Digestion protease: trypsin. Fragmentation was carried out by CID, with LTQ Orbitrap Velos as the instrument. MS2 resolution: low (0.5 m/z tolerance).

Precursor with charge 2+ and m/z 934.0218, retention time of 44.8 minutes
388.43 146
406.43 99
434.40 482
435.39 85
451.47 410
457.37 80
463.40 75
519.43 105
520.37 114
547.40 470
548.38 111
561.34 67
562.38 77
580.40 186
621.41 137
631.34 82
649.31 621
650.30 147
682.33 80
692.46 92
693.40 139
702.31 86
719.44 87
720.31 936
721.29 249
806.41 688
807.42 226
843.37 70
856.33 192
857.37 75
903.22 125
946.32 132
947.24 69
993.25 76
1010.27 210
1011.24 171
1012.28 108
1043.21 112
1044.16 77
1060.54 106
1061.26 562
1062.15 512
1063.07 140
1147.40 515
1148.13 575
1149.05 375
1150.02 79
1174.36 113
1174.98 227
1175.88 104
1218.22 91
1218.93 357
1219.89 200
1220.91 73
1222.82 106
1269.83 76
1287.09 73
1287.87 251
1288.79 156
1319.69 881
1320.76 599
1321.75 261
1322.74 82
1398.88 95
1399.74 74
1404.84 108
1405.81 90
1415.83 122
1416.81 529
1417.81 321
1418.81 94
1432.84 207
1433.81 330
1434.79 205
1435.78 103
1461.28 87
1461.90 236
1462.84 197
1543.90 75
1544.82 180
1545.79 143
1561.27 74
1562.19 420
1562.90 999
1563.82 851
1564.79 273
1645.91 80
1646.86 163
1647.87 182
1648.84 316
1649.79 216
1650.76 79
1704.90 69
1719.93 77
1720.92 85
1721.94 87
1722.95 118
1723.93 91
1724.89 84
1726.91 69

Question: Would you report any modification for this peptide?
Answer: Yes, list an iTRAQ 8-plex tag on the N-terminus and an iTRAQ 8-plex tag on K12.

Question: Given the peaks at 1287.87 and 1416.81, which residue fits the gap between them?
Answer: The gap equals 128.94 and corresponds to glutamate (E), which has a residue mass of 129.04.

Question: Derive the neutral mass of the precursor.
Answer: 1866.029 Da [(m/z − 1.00728) × 2].

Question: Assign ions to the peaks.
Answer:
m/z 451.47: y1 +K[iTRAQ8plex]
m/z 580.40: y2 +E
m/z 693.40: y3 +L
m/z 806.41: y4 +L
m/z 1147.40: y7 +PED
m/z 1218.93: y8 +A
m/z 1404.84: y10 +GE
m/z 1461.90: y11 +G
m/z 406.43: b1 +[iTRAQ8plex]-T
m/z 463.40: b2 +G
m/z 520.37: b3 +G
m/z 649.31: b4 +E
m/z 720.31: b5 +A
m/z 946.32: b7 +PE
m/z 1287.87: b10 +DLL
m/z 1416.81: b11 +E
m/z 562.38: y2-H2O
m/z 631.34: b4-H2O
m/z 702.31: b5-H2O
m/z 1269.83: b10-H2O
m/z 1398.88: b11-H2O
m/z 621.41: a4
m/z 692.46: a5
m/z 650.30: b4 M+1
m/z 721.29: b5 M+1
m/z 807.42: y4 M+1
m/z 947.24: b7 M+1
m/z 1219.89: y8 M+1
m/z 1288.79: b10 M+1
m/z 1399.74: b11-H2O M+1
m/z 1405.81: y10 M+1
m/z 1417.81: b11 M+1
m/z 1462.84: y11 M+1

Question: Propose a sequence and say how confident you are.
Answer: [iTRAQ8plex]-TGGEAPEDLLEK[iTRAQ8plex]
Certainty: very likely
Close rivals: nothing close

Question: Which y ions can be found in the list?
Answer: y1, y2, y3, y4, y7, y8, y10 and y11.